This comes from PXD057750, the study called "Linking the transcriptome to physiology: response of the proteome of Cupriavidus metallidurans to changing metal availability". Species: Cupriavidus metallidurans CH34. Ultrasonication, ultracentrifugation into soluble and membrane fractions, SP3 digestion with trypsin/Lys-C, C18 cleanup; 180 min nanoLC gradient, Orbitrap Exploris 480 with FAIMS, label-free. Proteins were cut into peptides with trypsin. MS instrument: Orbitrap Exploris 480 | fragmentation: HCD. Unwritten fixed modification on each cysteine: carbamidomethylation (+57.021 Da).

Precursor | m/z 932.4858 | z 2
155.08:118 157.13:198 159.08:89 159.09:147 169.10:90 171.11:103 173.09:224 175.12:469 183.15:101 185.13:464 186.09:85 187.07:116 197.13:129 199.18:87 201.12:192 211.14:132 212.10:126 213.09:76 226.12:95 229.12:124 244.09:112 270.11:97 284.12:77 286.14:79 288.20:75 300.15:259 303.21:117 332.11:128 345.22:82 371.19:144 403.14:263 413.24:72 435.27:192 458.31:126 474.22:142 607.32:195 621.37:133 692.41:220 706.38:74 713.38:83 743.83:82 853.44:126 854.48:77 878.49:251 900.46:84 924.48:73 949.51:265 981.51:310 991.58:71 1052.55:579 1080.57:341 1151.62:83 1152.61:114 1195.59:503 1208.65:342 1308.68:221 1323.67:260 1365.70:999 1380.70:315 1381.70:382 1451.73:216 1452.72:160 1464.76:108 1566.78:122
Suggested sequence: IALDAGN(deam)GVAGAFVGDLFR, 98%
Chemical formula: C84H130N22O26
Calculated mass: 1862.9527 Da
Error: +2.4 ppm
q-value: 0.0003
From protein: Phosphomannomutase (cpsG, Q1LJT7)
Residues the ladder does not order: I1-A2, G15-D16, L17-F18
Explained peaks:
157.13: a2
175.12: y1
185.13: b2
244.09: int. DAG
300.15: int. ALD
371.19: int. ALDA
413.24: b4
435.27: y3
607.32: y5
706.38: y6
853.44: y7
924.48: y8
981.51: y9
1052.55: y10
1151.62: y11
1208.65: y12
1323.67: y13
1380.70: y14
1381.70: y14 iso1
1451.73: y15
1566.78: y16